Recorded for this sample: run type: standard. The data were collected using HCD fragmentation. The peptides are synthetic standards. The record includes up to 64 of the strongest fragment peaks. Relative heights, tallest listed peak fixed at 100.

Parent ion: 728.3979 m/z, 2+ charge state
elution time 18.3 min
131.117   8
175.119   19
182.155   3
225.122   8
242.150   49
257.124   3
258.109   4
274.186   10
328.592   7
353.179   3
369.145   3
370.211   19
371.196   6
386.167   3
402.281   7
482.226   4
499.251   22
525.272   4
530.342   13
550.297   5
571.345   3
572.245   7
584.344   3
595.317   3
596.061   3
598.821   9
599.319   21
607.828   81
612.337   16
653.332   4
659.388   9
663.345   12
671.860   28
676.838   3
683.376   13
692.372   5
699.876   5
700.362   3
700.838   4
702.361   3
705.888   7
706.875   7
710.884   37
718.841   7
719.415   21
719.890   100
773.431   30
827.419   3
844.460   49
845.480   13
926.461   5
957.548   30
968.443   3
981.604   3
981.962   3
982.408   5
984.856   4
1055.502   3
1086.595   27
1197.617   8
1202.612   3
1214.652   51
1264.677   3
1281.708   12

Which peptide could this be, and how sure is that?
* LQQELANEQKVR (0.99)

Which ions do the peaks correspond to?
175.119 [y1]; 225.122 [b2-NH3]; 242.150 [b2]; 257.124 [internal-QQ]; 258.109 [internal-QE]; 274.186 [y2]; 353.179 [b3-NH3]; 370.211 [b3]; 371.196 [internal-QEL]; 386.167 [internal-QQE]; 402.281 [y3]; 482.226 [b4-NH3]; 499.251 [b4]; 530.342 [y4]; 584.344 [a5]; 595.317 [b5-NH3]; 598.821 [y10-H2O++]; 599.319 [y10-NH3++]; 607.828 [y10++]; 612.337 [b5]; 659.388 [y5]; 663.345 [y11-NH3++]; 671.860 [y11++]; 683.376 [b6]; 719.890 [precursor-NH3++]; 773.431 [y6]; 844.460 [y7]; 926.461 [b8]; 957.548 [y8]; 1086.595 [y9]; 1197.617 [y10-NH3]; 1214.652 [y10]; 1264.677 [b11-NH3]